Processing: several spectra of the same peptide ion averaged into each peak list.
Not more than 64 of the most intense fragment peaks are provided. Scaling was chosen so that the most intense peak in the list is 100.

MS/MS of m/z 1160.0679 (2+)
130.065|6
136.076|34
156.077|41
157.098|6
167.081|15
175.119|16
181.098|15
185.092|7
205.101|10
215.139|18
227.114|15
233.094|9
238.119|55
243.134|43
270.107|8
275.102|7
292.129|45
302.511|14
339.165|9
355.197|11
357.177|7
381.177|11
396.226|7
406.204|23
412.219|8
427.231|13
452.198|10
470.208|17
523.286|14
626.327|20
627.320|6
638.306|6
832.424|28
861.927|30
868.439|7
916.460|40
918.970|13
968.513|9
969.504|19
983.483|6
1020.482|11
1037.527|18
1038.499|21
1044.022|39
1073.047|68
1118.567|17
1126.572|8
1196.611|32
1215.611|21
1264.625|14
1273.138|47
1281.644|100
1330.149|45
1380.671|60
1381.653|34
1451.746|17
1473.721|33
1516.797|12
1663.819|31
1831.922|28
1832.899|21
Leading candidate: TMPSAPAPDGLPSETQIAQSLAH
Probability correct: 0.90
Molecular formula: C99H159N27O35S | Intensity explained: 39% | Bond coverage: 10 of 22 | Protein: Acyl-CoA thioesterase 2 (tesB, P0AGG2) | Species: Escherichia coli
What each peak is:
156.08 y1
227.11 y2
427.23 y4
626.33 y6
968.51 y9
1281.64 y12
1451.75 y14
1663.82 y16
832.42 y16^2+
1831.92 y18
916.46 y18^2+
1044.02 y21^2+
233.09 b2
1038.50 b11
1264.63 y12-17
470.21 b5-18
638.31 b7-18
1020.48 b11-18
205.10 a2
270.11 PDG internal
355.20 GLPS internal
381.18 PAPD internal
627.32 y6 M+1
1832.90 y18 M+1

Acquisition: The sample material stems from Escherichia coli. Tandem mass spectra were obtained by HCD.